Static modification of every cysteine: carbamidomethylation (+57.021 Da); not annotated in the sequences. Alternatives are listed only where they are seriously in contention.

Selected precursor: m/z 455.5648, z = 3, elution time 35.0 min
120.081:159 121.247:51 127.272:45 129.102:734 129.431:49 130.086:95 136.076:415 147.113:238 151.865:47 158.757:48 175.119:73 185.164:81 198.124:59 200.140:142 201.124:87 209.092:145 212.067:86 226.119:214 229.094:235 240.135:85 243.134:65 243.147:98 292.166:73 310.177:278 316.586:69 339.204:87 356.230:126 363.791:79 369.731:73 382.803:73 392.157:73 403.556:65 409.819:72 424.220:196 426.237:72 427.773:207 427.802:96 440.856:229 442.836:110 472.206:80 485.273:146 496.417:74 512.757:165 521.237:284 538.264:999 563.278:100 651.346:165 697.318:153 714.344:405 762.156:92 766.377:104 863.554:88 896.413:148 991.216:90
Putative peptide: NKLENDINNYK
How sure: 99%
Explained intensity: 63%
Bonds covered: 9 of 10
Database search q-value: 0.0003
Source protein: Uncharacterized protein (PBANKA_1124800, A0A509APA4)
Protein's organism: Plasmodium berghei
Assignments:
| m/z | ion |
|---|---|
| 538.26 | y4 |
| 129.10 | y1-H2O |
| 136.08 | immonium Y |
| 714.34 | b6 |
| 521.24 | y4-NH3 |
| 310.18 | y2 |
| 147.11 | y1 |
| 229.09 | internal-NN |
| 226.12 | b2-NH3 |
| 424.22 | y3 |
| 651.35 | y5 |
| 697.32 | b6-NH3 |
| 485.27 | b4 |
| 356.23 | b3 |
| 766.38 | y6 |
| 243.15 | b2 |
| 130.09 | y1-NH3 |
| 339.20 | b3-NH3 |
| 472.21 | internal-LEND |
| 392.16 | internal-NNY |
| 292.17 | y2-H2O |
| 243.13 | internal-LE |

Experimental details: The sample analysed here came from Plasmodium berghei ANKA. Sample details: strain: ANKA. Proteins were subjected to digestion with trypsin. Mass spectrometer: Orbitrap Fusion Lumos.